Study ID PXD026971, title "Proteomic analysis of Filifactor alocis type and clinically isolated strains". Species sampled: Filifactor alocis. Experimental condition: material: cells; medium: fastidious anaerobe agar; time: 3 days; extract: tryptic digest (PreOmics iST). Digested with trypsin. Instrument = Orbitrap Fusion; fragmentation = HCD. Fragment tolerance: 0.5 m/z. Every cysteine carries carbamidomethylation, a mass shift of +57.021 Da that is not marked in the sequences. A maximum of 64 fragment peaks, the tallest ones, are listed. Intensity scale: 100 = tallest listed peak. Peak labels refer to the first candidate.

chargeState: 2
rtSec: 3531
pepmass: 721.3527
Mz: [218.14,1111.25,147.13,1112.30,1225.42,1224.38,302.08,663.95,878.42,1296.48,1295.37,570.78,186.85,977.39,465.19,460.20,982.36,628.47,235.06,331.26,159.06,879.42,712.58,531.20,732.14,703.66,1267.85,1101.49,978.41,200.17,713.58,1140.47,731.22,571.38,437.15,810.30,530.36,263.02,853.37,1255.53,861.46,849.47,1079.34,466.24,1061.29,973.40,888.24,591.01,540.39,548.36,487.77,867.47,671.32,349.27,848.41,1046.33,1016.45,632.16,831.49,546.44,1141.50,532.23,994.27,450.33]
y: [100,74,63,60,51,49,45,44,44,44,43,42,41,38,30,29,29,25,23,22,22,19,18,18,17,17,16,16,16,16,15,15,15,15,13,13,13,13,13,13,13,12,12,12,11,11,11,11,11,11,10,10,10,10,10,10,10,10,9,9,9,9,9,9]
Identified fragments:
147.13: y1 +K
218.14: y2 +A
331.26: y3 +I
460.20: y4 +E
731.22: y6 +RD
878.42: y7 +F
977.39: y8 +V
1140.47: y9 +Y
570.78: y9^2
1255.53: y10 +D
628.47: y10^2
663.95: y11^2 +A
186.85: b2 +DA
302.08: b3 +D
465.19: b4 +Y
867.47: b7 +VFR
982.36: b8 +D
1111.25: b9 +E
1224.38: b10 +I
1295.37: b11 +A
200.17: y2-18
861.46: y7-17
849.47: b7-18
159.06: a2
437.15: a4
712.58: precursor-18^2
466.24: b4 isotope
879.42: y7 isotope
978.41: y8 isotope
1112.30: b9 isotope
1141.50: y9 isotope
1296.48: b11 isotope
Peptide call: DADYVFRDEIAK - 0.99
Modified residues: none
Elemental formula: C64H96N16O22
Calculated mass: 1440.6885 Da
Precursor error: +1.6 ppm
Intensity explained: 70%
Protein: GMP synthase [glutamine-hydrolyzing] (guaA, D6GQT5)
Position in protein: 411-422
Organism: Filifactor alocis
Stretches of unproven order: none